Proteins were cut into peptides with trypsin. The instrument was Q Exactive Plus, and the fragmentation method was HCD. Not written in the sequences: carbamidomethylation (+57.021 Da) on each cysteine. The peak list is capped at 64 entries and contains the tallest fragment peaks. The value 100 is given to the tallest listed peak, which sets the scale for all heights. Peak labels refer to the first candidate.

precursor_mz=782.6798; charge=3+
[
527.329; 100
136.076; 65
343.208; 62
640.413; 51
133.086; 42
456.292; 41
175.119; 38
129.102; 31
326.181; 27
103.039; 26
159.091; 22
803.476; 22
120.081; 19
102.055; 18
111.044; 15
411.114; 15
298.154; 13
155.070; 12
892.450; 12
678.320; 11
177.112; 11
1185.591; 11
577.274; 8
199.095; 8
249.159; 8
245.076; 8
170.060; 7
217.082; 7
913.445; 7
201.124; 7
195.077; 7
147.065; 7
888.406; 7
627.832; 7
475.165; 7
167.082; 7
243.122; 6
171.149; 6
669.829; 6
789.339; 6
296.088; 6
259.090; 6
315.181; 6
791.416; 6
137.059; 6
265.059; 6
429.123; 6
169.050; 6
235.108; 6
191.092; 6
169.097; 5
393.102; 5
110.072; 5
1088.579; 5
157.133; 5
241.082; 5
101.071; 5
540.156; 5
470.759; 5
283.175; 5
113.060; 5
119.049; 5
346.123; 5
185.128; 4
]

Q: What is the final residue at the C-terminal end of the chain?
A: R, that is, arginine.

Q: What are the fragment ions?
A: 102.055 is imm E, 136.076 is imm Y, 157.133 is internal LA-CO, 159.091 is imm W, 169.097 is internal PA, 175.119 is y1, 185.128 is internal LA, 217.082 is internal SE, 241.082 is internal EE-H2O, 245.076 is internal DE, 259.090 is internal EE, 298.154 is b2-NH3, 315.181 is b2, 326.181 is y3-NH3, 343.208 is y3, 346.123 is internal SEE, 456.292 is y4, 475.165 is internal SEEE, 527.329 is y5, 640.413 is y6, 789.339 is b6, 803.476 is y7, 888.406 is b7

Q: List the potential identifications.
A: {"WKSEEEVES(+79.97)DDEYLALPAR": "almost certain"}

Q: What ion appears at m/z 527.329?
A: At m/z 527.329 the ion is y5, which denotes the last 5 residues (ALPAR), charge 1+.

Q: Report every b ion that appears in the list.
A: b2, b6 and b7.

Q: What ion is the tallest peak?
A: Ion: y5. m/z: 527.329. Corresponds to the last 5 residues (ALPAR), charge 1+.